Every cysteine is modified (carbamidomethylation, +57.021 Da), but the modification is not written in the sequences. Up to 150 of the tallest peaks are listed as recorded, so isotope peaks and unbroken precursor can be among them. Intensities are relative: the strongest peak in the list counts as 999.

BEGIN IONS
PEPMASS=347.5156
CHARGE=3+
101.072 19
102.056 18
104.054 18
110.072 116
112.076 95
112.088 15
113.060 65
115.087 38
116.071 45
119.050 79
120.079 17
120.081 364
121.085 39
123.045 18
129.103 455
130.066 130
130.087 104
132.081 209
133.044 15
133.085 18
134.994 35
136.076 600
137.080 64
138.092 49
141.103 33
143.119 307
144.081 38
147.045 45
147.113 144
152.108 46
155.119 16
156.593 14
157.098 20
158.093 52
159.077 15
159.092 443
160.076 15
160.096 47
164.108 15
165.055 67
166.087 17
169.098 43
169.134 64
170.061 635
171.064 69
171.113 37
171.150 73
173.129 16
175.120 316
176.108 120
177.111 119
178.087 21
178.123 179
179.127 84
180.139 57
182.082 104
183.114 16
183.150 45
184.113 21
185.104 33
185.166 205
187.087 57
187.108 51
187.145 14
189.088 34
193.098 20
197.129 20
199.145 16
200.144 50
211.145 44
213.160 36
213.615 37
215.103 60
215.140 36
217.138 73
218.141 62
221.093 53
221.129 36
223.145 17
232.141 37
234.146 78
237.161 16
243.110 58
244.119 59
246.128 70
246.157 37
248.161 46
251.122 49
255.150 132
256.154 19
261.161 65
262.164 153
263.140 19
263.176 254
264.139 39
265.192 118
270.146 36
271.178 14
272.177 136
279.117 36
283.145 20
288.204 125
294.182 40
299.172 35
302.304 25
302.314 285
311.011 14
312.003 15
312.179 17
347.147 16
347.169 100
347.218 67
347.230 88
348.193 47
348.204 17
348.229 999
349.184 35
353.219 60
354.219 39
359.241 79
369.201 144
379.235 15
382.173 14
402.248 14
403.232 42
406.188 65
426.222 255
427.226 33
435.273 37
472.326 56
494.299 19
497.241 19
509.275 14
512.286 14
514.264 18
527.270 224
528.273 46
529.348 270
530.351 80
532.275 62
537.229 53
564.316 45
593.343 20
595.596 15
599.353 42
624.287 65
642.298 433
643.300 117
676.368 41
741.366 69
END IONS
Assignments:
175.120	y1 +R
312.179	y2 +H
156.593	y2++
369.201	y3 +G
185.104	y3++
426.222	y4 +G
213.615	y4++
527.270	y5 +T
264.139	y5++
642.298	y6 +D
741.366	y7 +V
514.264	b4
158.093	y1-NH3
624.287	y6-H2O
272.177	a2
110.072	immonium H
112.088	immonium R-NH3
159.092	immonium W
160.096	immonium W isotope
427.226	y4 isotope
528.273	y5 isotope
643.300	y6 isotope
Top hit: WLVDTGGHR
Match confidence: firm
Modifications: none | Elemental formula: C46H69N15O13 | Residues whose order the peaks leave open: W1-L2

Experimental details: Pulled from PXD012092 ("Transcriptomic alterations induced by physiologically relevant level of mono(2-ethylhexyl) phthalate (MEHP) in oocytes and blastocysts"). The biological source of the sample is Bos taurus. Proteolytic enzyme: trypsin. Source instrument: Q Exactive.